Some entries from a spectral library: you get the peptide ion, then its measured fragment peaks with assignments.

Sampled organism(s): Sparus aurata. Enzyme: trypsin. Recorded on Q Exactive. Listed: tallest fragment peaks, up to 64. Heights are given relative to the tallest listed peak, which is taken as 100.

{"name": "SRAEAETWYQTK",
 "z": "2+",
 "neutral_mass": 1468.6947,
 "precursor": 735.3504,
 "mz_array": [110.071, 129.102, 130.064, 130.086, 136.075, 141.102, 147.112, 159.076, 159.091, 169.096, 175.118, 185.091, 199.107, 202.118, 212.102, 213.086, 223.154, 227.101, 227.113, 230.149, 240.133, 248.159, 251.149, 258.143, 276.154, 292.128, 337.148, 337.185, 338.181, 345.211, 355.195, 358.206, 359.190, 373.206, 376.217, 444.216, 461.147, 539.280, 607.320, 607.364, 624.305, 644.297, 699.398, 707.342, 717.334, 718.325, 726.348, 726.842, 745.345, 857.464, 903.426, 931.421, 1020.457, 1045.542, 1066.492, 1084.593, 1094.483, 1116.574, 1194.544, 1213.636, 1219.603, 1222.545, 1295.592, 1323.582],
 "intensity_array": [18, 73, 8, 34, 81, 11, 62, 9, 31, 13, 14, 10, 15, 7, 7, 8, 18, 38, 12, 10, 7, 54, 24, 11, 8, 10, 9, 7, 11, 7, 13, 15, 24, 100, 14, 6, 9, 15, 9, 8, 8, 23, 12, 6, 8, 8, 15, 29, 27, 7, 17, 62, 7, 9, 22, 11, 38, 8, 10, 13, 11, 28, 7, 7],
 "label": ["", "y(1)-H2O", "", "y(1)-NH3", "immonium Y", "", "y(1)", "", "immonium W", "", "", "", "", "", "", "", "", "", "b(2)-NH3", "y(2)-H2O", "", "y(2)", "", "", "", "int. YQ", "", "", "", "", "", "y(3)-H2O", "y(3)-NH3", "", "y(3)", "b(4)", "", "y(4)", "", "", "", "b(6)", "", "y(5)-H2O", "", "", "precursor-H2O++", "precursor-NH3++", "b(7)", "", "a(8)", "b(8)", "", "", "a(9)", "", "b(9)", "", "a(10)", "", "", "b(10)", "a(11)", "b(11)"]}
How sure: 90%

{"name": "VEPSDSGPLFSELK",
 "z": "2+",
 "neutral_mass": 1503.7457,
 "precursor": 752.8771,
 "mz_array": [120.081, 129.102, 132.734, 136.075, 136.300, 144.321, 147.113, 150.384, 157.096, 176.670, 181.096, 182.839, 183.148, 185.091, 196.437, 201.123, 201.479, 204.134, 214.344, 229.117, 245.095, 277.117, 342.142, 441.977, 444.169, 476.271, 513.727, 514.696, 561.050, 572.158, 587.269, 607.257, 623.341, 638.825, 704.800, 707.987, 737.962, 785.720, 785.786, 801.376, 833.474, 890.495, 897.537, 977.525, 1038.505, 1092.550, 1179.582, 1188.655, 1276.632],
 "intensity_array": [36, 32, 18, 80, 15, 23, 43, 17, 21, 16, 32, 17, 17, 29, 22, 57, 20, 23, 17, 50, 30, 21, 35, 17, 21, 34, 19, 17, 18, 20, 18, 23, 23, 100, 19, 19, 20, 20, 19, 25, 78, 45, 77, 54, 22, 43, 62, 27, 39],
 "label": ["immonium F", "y(1)-H2O", "", "", "", "", "y(1)", "", "int. PS-CO", "", "", "", "", "int. PS", "", "a(2)", "", "", "", "b(2)", "", "", "", "", "int. PSDSG", "y(4)", "", "", "", "", "", "", "y(5)", "y(12)++", "", "", "", "", "", "", "y(7)", "y(8)", "", "y(9)", "", "y(10)", "y(11)", "", "y(12)"]}
How sure: 99%

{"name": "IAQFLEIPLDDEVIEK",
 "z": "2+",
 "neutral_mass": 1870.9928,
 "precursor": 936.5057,
 "mz_array": [129.102, 132.797, 136.075, 139.525, 147.112, 155.901, 175.119, 183.149, 185.128, 192.866, 196.144, 200.103, 202.081, 226.118, 228.631, 243.133, 248.138, 261.158, 276.134, 282.881, 283.103, 295.110, 313.187, 331.978, 344.198, 347.171, 354.176, 355.158, 381.248, 384.153, 390.201, 395.328, 432.426, 441.197, 442.001, 460.255, 485.275, 549.686, 563.306, 570.238, 617.346, 631.341, 669.308, 675.124, 702.382, 704.372, 721.369, 744.121, 782.391, 815.466, 847.403, 859.384, 862.446, 964.421, 975.537, 1057.538, 1170.624, 1299.663, 1412.743],
 "intensity_array": [9, 7, 14, 7, 15, 7, 8, 9, 10, 6, 9, 12, 7, 13, 6, 13, 8, 13, 10, 10, 6, 8, 22, 7, 8, 9, 7, 9, 7, 7, 10, 8, 7, 14, 12, 12, 9, 8, 10, 13, 12, 7, 31, 8, 14, 14, 19, 7, 13, 8, 9, 9, 10, 9, 11, 100, 27, 21, 9],
 "label": ["y(1)-H2O", "", "", "", "y(1)", "", "", "", "b(2)", "", "", "", "", "", "", "", "", "", "", "", "", "", "b(3)", "", "", "int. AQF", "", "", "", "", "int. FLE", "", "", "int. PLDD", "", "b(4)", "", "", "", "int. PLDDE", "y(5)", "", "int. PLDDEV", "", "b(6)", "", "", "", "", "b(7)", "y(7)", "", "", "", "", "y(9)", "y(10)", "y(11)", "y(12)"]}
How sure: 99%

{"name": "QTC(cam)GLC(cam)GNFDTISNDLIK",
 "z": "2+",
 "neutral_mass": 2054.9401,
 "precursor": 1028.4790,
 "mz_array": [147.113, 148.498, 185.092, 208.758, 212.102, 258.046, 260.197, 282.873, 316.260, 317.109, 331.144, 339.130, 343.161, 355.106, 388.129, 430.138, 435.534, 468.110, 515.226, 543.223, 633.213, 689.385, 694.170, 706.635, 713.271, 773.294, 871.249, 903.514, 907.772, 1018.543, 1019.467, 1165.609, 1279.655, 1336.675, 1349.582, 1496.701, 1826.836, 1932.642],
 "intensity_array": [36, 14, 20, 16, 18, 14, 30, 26, 16, 19, 40, 71, 21, 30, 17, 100, 17, 15, 19, 40, 15, 74, 15, 16, 15, 24, 18, 79, 18, 61, 44, 32, 28, 91, 18, 43, 22, 19],
 "label": ["y(1)", "", "", "", "b(2)-H2O", "", "y(2)", "", "", "int. SND", "int. C(cam)GL", "", "int. NDL", "", "", "b(4)-NH3", "", "", "", "b(5)-NH3", "", "y(6)", "", "", "", "", "", "y(8)", "", "y(9)", "precursor-H2O++", "y(10)", "y(11)", "y(12)", "", "y(13)", "y(16)", ""]}
How sure: 99%

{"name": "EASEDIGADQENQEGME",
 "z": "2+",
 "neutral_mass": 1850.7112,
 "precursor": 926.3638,
 "mz_array": [129.102, 130.049, 144.336, 147.112, 148.060, 161.073, 173.091, 175.118, 187.070, 189.068, 196.452, 199.070, 201.086, 201.122, 213.085, 217.081, 241.080, 242.112, 242.148, 243.107, 244.092, 258.107, 258.143, 270.106, 279.100, 282.892, 298.102, 314.097, 315.128, 323.095, 332.107, 353.143, 372.149, 381.139, 399.150, 403.142, 442.022, 465.164, 474.253, 496.165, 498.218, 501.191, 514.176, 532.184, 598.210, 615.232, 617.273, 627.259, 645.272, 664.214, 707.262, 773.327, 785.819, 804.442, 863.406, 933.480, 1032.551, 1057.549, 1133.597, 1232.665, 1261.610, 1389.686, 1422.640, 1768.114],
 "intensity_array": [55, 20, 26, 27, 100, 28, 18, 28, 25, 23, 17, 42, 19, 24, 15, 30, 16, 27, 16, 15, 21, 25, 16, 27, 44, 20, 19, 15, 20, 16, 62, 28, 33, 23, 23, 19, 28, 15, 25, 29, 15, 19, 40, 55, 17, 29, 17, 32, 27, 15, 15, 21, 25, 18, 22, 35, 18, 16, 33, 17, 19, 17, 19, 26],
 "label": ["", "y(1)-H2O", "", "", "y(1)", "", "a(2)", "", "", "", "", "", "b(2)", "", "", "", "", "", "int. IGA", "", "int. GAD", "", "", "b(3)-H2O", "y(2)", "", "", "int. SED-H2O", "int. ADQ", "", "int. SED", "", "int. QEN", "", "b(4)-H2O", "int. ASED", "", "y(4)", "", "", "", "int. ENQE", "b(5)-H2O", "b(5)", "", "", "a(6)", "b(6)-H2O", "b(6)", "", "y(6)", "b(8)", "", "", "", "", "", "", "", "", "", "", "", ""]}
How sure: 99%